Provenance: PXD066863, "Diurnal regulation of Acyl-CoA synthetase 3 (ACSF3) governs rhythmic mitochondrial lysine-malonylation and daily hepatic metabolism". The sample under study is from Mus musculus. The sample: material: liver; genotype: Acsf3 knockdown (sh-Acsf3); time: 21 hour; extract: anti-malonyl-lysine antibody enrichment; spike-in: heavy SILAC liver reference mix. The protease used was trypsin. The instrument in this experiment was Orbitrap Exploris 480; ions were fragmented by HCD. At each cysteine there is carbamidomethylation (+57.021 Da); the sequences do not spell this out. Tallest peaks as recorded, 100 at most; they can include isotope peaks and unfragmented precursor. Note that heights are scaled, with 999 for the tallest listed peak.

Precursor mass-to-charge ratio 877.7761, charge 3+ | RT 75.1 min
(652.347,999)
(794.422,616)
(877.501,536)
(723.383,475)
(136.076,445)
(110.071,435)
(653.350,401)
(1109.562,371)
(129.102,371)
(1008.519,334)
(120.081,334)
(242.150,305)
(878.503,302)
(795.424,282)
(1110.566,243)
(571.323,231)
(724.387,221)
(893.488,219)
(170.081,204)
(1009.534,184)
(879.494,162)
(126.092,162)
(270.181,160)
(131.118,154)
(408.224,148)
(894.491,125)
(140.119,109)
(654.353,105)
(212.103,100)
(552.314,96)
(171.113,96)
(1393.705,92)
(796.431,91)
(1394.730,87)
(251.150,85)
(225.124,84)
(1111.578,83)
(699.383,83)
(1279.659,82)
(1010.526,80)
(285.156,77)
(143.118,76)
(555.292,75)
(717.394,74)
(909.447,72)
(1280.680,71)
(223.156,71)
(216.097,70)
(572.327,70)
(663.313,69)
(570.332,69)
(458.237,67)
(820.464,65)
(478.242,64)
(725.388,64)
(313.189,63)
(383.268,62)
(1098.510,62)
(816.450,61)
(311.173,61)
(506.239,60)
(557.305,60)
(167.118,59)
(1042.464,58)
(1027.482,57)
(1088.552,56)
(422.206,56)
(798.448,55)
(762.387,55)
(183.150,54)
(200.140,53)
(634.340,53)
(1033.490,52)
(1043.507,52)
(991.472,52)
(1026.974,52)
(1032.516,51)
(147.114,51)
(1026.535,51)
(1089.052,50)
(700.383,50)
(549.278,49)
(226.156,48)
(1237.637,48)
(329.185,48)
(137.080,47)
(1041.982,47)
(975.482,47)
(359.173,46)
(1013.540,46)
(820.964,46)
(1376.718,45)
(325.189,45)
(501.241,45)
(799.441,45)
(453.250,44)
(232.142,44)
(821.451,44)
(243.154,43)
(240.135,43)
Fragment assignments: y1+ = 147.114 | y4+ = 408.224 | y5+ = 555.292 | y6+ = 652.347 | y7+ = 723.383 | y8+ = 794.422 | y9+ = 893.488 | y10+ = 1008.519 | y11+ = 1109.562 | b2+ = 242.150 | b3+ = 313.189 | b6+ = 570.332 | b7+ = 717.394 | b8+ = 816.450 | y1-H2O+ = 129.102 | y10-NH3+ = 991.472 | b2-NH3+ = 225.124 | b5-H2O+ = 453.250 | b6-H2O+ = 552.314 | b7-H2O+ = 699.383 | b8-H2O+ = 798.448 | b8-NH3+ = 799.441 | b10-H2O+ = 1013.540 | int VA-CO = 143.118 | int VA = 171.113 | int NT = 216.097 | int AAP = 240.135 | int AGTV = 329.185 | int PFGG = 359.173 | int PFGGF = 506.239 | immonium F = 120.081 | immonium Y = 136.076 | immonium Y isotope = 137.080 | b2+ isotope = 243.154 | y6+ isotope = 653.350 | y6+ 2nd isotope = 654.353 | b7-H2O+ isotope = 700.383 | y7+ isotope = 724.387 | y7+ 2nd isotope = 725.388 | y8+ isotope = 795.424 | y8+ 2nd isotope = 796.431 | y9+ isotope = 894.491 | y11+ isotope = 1110.566 | y11+ 2nd isotope = 1111.578
Call: LQAGTVFVNTYNK[Malonyl]TDVAAPFGGFK (99%)
Calculated monoisotopic mass: 2630.3017 Da
Mass error: +1.8 ppm
Share of listed intensity explained: 59%
Backbone bonds with an ion: 14 of 23
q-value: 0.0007
Protein: Cytosolic 10-formyltetrahydrofolate dehydrogenase (Aldh1l1, Q8R0Y6)
Position in protein: 853-876
Species: Mus musculus
Order not shown by the fragments: L1-Q2, G4-V6, N9-K13, G21-F23